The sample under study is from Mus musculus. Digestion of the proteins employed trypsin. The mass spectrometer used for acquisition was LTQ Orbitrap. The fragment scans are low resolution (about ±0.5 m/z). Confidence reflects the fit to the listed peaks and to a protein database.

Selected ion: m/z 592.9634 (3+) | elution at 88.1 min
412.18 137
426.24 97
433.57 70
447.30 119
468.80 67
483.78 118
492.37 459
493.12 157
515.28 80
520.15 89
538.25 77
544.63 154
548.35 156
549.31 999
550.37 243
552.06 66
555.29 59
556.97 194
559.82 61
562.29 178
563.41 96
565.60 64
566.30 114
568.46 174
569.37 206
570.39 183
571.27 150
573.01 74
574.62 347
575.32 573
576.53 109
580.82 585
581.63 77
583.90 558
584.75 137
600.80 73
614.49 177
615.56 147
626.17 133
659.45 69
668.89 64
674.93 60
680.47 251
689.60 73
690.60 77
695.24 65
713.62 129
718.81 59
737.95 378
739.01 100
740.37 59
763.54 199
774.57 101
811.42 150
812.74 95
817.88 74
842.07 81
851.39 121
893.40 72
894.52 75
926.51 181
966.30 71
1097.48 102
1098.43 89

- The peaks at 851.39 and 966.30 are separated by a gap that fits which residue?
  A residue mass of 115.03, that of aspartate (D), matches the observed gap of 114.91.

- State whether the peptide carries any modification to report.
  Yes. To be listed: a heavy SILAC label on K16.

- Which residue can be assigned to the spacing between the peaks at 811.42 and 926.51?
  The separation is 115.09, consistent with aspartate (D) at residue mass 115.03.

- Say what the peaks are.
  b8^2 = 426.24, b9^2 = 483.78, b5-18 = 492.37, y9^2 = 520.15, y5 = 549.31, y5+i = 550.37, y6 = 680.47, y7 = 811.42, b15^2 = 812.74, y14^2 = 817.88, b8 = 851.39, y8 = 926.51, b9 = 966.30, b10 = 1097.48, b10+i = 1098.43

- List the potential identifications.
  AAVMHDILDMMPEGIK(+6.02), probability 0.99

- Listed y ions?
  y5, y6, y7, y8, y9 and y14.

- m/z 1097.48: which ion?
  m/z 1097.48: b10, the first 10 residues (AAVMHDILDM), charge 1+.